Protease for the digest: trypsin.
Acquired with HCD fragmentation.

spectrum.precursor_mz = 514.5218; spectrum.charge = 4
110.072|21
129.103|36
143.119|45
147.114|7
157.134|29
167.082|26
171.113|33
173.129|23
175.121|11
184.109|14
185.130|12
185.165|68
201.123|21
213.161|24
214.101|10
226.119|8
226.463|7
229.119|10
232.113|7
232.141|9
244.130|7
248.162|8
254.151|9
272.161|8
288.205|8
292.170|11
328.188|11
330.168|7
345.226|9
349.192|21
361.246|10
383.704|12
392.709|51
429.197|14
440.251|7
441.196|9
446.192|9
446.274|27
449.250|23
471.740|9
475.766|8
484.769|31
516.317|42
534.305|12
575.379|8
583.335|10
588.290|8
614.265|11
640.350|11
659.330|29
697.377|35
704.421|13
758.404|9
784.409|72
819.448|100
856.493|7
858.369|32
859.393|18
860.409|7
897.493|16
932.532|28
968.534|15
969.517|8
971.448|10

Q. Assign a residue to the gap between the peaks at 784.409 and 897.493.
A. Delta = 113.084; match: leucine or isoleucine (L/I) (residue mass 113.084).

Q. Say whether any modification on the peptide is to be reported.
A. No, there is none to report.

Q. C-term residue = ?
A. Arginine (R)

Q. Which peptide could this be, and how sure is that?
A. {"QMGLSDKDIVALSGGHTLGR": "99%"}

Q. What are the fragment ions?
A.
y1 175.121
y2 232.141
y3 345.226
y4 446.274
y5 583.335
y5^2+ 292.170
y6 640.350
y7 697.377
y7^2+ 349.192
y8 784.409
y8^2+ 392.709
y9 897.493
y9^2+ 449.250
y10 968.534
y10^2+ 484.769
y11^2+ 534.305
y8-18^2+ 383.704
y10-18^2+ 475.766
b6-18 614.265
b8-17 858.369
b8-18^2+ 429.197
b9-17 971.448
a2 232.113
int. ALS-18 254.151
int. ALS 272.161
int. DIV 328.188
int. SDKD 446.192
immonium H 110.072

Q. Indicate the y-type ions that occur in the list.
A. y1, y2, y3, y4, y5, y6, y7, y8, y9, y10 and y11.

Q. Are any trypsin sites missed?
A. Yes; the enzyme missed 1, after K7.

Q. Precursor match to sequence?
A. The computed m/z is 514.5217; the error is therefore +0.1 ppm.